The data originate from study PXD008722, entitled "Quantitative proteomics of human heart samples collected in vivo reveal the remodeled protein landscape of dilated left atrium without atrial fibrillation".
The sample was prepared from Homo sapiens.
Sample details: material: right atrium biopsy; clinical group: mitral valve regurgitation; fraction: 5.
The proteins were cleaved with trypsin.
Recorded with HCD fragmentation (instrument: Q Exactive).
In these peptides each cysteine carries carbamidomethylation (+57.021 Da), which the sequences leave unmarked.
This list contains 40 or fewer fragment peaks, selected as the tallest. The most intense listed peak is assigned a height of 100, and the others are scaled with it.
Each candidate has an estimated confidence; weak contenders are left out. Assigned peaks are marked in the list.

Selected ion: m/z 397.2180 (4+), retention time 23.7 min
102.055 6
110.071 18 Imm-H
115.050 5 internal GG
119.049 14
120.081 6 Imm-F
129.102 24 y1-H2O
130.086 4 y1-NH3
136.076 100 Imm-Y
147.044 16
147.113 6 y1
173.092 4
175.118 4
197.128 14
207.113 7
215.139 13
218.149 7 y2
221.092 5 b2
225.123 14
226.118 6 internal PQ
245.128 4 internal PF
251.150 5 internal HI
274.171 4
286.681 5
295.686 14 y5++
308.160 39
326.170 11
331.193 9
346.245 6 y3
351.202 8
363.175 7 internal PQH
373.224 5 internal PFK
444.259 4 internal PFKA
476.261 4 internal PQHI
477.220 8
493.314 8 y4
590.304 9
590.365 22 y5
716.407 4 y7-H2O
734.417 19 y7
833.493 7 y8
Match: YGGPQHIVGSPFKAK
Chance of being right: 99%
Other contenders: -
Explained intensity: 61%; Source protein: Filamin-C (FLNC, Q14315); Residues: 2577-2591; Protein's organism: Homo sapiens; Stretches of unproven order: Y1-G2, G3-I7, G9-S10